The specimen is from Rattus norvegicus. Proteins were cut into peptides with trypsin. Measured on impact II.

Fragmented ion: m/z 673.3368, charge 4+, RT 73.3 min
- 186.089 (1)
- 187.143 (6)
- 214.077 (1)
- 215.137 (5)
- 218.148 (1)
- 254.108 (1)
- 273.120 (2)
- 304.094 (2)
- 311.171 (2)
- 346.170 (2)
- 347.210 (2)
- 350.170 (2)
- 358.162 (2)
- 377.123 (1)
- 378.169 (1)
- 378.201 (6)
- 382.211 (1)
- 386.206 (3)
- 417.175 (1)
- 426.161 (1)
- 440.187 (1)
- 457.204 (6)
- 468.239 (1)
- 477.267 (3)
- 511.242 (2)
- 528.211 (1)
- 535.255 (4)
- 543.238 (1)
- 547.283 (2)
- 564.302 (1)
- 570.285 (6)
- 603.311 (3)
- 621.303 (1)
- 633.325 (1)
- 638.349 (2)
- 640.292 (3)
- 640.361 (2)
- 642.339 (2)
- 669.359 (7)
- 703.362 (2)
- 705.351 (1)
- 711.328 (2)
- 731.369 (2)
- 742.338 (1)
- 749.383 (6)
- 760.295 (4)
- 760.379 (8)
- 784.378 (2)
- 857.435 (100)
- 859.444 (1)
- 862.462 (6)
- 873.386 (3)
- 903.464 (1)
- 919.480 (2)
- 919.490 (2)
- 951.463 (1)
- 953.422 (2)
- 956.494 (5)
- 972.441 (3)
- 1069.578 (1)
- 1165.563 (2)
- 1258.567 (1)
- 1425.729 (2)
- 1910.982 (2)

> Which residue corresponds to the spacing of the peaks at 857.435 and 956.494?
Spacing 99.059 -> valine (V), residue mass 99.068.

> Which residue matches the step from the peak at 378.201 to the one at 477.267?
The step is 99.066; valine (V) has residue mass 99.068 and matches it.

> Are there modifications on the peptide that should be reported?
No modifications to list.

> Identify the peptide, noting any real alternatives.
1) TIYVSGQIGMDPSSGQLVPGGVAEEAK (99%)

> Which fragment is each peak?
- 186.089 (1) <GQ internal>
- 187.143 (6) <a2>
- 214.077 (1) <?>
- 215.137 (5) <b2>
- 218.148 (1) <y2>
- 254.108 (1) <?>
- 273.120 (2) <SGQ internal>
- 304.094 (2) <GMD internal>
- 311.171 (2) <VPGG internal>
- 346.170 (2) <?>
- 347.210 (2) <?>
- 350.170 (2) <YVS internal>
- 358.162 (2) <?>
- 377.123 (1) <?>
- 378.169 (1) <?>
- 378.201 (6) <b3>
- 382.211 (1) <?>
- 386.206 (3) <?>
- 417.175 (1) <IGMD internal>
- 426.161 (1) <?>
- 440.187 (1) <?>
- 457.204 (6) <PSSGQ internal>
- 468.239 (1) <?>
- 477.267 (3) <b4>
- 511.242 (2) <?>
- 528.211 (1) <?>
- 535.255 (4) <?>
- 543.238 (1) <?>
- 547.283 (2) <y5>
- 564.302 (1) <b5>
- 570.285 (6) <PSSGQL internal>
- 603.311 (3) <b6-H2O>
- 621.303 (1) <?>
- 633.325 (1) <?>
- 638.349 (2) <?>
- 640.292 (3) <?>
- 640.361 (2) <?>
- 642.339 (2) <?>
- 669.359 (7) <?>
- 703.362 (2) <y7>
- 705.351 (1) <?>
- 711.328 (2) <?>
- 731.369 (2) <b7-H2O>
- 742.338 (1) <?>
- 749.383 (6) <b7>
- 760.295 (4) <?>
- 760.379 (8) <y8>
- 784.378 (2) <?>
- 857.435 (100) <y9>
- 859.444 (1) <?>
- 862.462 (6) <b8>
- 873.386 (3) <?>
- 903.464 (1) <?>
- 919.480 (2) <?>
- 919.490 (2) <b9>
- 951.463 (1) <?>
- 953.422 (2) <?>
- 956.494 (5) <y10>
- 972.441 (3) <?>
- 1069.578 (1) <y11>
- 1165.563 (2) <b11>
- 1258.567 (1) <?>
- 1425.729 (2) <?>
- 1910.982 (2) <?>